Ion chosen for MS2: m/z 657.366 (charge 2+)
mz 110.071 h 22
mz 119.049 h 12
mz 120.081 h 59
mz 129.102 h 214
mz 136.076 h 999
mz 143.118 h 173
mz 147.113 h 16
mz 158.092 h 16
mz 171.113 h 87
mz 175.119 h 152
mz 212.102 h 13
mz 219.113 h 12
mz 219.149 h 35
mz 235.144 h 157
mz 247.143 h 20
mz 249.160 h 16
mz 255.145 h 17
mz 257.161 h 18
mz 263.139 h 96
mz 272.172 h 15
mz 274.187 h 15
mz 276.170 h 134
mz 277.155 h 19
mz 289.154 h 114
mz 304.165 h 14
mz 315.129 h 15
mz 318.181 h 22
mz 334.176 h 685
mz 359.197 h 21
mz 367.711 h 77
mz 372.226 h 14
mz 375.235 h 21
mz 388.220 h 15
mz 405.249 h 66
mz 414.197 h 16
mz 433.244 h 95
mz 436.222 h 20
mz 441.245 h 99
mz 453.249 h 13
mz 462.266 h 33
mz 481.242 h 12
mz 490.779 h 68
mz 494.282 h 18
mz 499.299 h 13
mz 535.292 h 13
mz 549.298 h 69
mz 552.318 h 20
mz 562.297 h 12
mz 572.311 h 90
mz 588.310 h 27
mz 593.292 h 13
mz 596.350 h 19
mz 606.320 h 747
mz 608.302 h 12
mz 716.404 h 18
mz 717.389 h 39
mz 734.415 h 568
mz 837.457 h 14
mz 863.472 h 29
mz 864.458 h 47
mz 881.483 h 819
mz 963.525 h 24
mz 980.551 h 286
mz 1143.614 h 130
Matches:
* GLYVFKGSSTVR - 0.99
Elemental formula: C60H96N16O17
Share of listed intensity explained: 90%
Species: Homo sapiens
Neutral mass: 1312.717 Da
Residues whose order the peaks leave open: G1-L2
Interpreted peaks:
imm F 120.081
imm Y 136.076
a2 143.118
y1-NH3 158.092
b2 171.113
y1 175.119
VF-CO internal 219.149
YV-CO internal 235.144
VF internal 247.143
LY-CO internal 249.160
y2-NH3 257.161
YV internal 263.139
y2 274.187
FK internal 276.170
LY internal 277.155
b3 334.176
y7-NH3^2 359.197
y7^2 367.711
y3 375.235
a4 405.249
b4 433.244
y8^2 441.245
y4 462.266
y9^2 490.779
y5 549.298
b5-H2O 562.297
y10^2 572.311
y6-H2O 588.310
y6 606.320
y7-H2O 716.404
y7-NH3 717.389
y7 734.415
y8-H2O 863.472
y8-NH3 864.458
y8 881.483
y9-NH3 963.525
y9 980.551
y10 1143.614

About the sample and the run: The sample analysed here came from Homo sapiens. The protein sample was treated with trypsin for digestion. Which fragmentation method? HCD.